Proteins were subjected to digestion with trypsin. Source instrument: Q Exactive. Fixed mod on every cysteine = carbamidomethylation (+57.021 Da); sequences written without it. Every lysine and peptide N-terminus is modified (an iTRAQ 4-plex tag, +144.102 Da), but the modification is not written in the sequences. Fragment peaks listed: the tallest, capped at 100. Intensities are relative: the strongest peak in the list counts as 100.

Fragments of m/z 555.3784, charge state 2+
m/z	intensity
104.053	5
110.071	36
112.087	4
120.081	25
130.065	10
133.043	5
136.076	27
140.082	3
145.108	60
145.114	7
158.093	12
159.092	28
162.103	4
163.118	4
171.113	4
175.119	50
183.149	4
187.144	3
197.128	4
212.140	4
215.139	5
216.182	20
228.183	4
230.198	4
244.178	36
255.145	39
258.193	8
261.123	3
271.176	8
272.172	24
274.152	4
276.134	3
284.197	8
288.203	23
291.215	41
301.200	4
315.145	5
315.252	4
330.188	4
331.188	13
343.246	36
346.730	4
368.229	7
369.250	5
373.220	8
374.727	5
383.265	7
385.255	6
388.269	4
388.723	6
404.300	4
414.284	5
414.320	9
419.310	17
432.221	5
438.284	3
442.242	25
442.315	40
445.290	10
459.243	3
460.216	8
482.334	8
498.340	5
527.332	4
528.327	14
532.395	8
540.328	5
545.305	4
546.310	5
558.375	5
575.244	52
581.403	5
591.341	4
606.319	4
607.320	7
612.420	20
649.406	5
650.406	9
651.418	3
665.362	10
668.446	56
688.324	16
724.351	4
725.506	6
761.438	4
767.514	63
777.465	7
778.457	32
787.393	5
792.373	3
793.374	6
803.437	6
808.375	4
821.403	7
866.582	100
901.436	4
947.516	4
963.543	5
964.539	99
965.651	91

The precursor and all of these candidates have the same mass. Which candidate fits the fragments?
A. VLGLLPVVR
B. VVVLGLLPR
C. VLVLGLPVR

VVVLGLLPR, labeled B. How many b and y ions match? 4 for A, 12 for B and 4 for C.

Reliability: 0.99
Peaks accounted for: 866.582 [y8]; 767.514 [y7]; 145.108 [intact tag]; 668.446 [y6]; 175.119 [y1]; 442.315 [b3]; 255.145 [y2-NH3]; 343.246 [b2]; 244.178 [b1]; 272.172 [y2]; 612.420 [b5]; 216.182 [a1]; 158.093 [y1-NH3]; 414.320 [a3]; 284.197 [int LGL]; 383.265 [int VLGL]; 368.229 [y3-NH3]; 725.506 [b6]; 385.255 [y3]; 498.340 [y4]; 369.250 [int VVLG]; 112.087 [Imm-R-NH3]; 315.252 [a2]; 651.418 [y6-NH3]